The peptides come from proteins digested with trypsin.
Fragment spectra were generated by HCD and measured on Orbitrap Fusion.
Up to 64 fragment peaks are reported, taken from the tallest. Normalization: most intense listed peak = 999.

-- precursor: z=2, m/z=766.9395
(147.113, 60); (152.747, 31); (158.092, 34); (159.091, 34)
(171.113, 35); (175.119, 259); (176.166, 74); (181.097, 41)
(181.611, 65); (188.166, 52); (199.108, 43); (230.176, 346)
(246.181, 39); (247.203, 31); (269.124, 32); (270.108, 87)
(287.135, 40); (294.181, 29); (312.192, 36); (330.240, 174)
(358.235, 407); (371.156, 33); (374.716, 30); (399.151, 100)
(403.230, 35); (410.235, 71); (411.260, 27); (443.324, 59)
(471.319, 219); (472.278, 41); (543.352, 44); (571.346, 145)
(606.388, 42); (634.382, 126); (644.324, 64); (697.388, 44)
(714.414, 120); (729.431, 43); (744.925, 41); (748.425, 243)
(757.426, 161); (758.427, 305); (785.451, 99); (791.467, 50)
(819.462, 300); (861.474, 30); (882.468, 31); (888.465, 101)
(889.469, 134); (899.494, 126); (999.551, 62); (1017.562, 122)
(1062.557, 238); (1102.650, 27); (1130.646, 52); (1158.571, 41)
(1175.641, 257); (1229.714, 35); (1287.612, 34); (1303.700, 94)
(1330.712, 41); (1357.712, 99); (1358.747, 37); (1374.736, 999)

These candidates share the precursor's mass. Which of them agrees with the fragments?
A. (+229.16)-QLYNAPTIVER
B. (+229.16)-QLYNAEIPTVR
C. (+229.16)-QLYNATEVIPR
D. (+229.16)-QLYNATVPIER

(+229.16)-QLYNAPTIVER, labeled A.

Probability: 99%
Identified fragments: {"b1": 358.235, "p-NH3(2+)": 758.427, "b5": 819.462, "y1": 175.119, "y10": 1175.641, "b4": 748.425, "y9": 1062.557, "b2": 471.319, "a1": 330.240, "y8": 899.494, "b3": 634.382, "b7": 1017.562, "y6": 714.414, "y7": 785.451, "b7-H2O": 999.551, "a2": 443.324, "b8": 1130.646, "a5": 791.467, "y6-NH3": 697.388, "internal-PT": 199.108, "a3": 606.388, "internal-PT-H2O": 181.097, "y2-NH3": 287.135, "b10": 1358.747, "internal-PTI": 312.192, "y3": 403.230, "b9": 1229.714, "internal-PT-CO": 171.113, "y1-NH3": 158.092, "y8-NH3": 882.468, "internal-PTI-H2O": 294.181, "internal-PTIV": 411.260, "a8": 1102.650}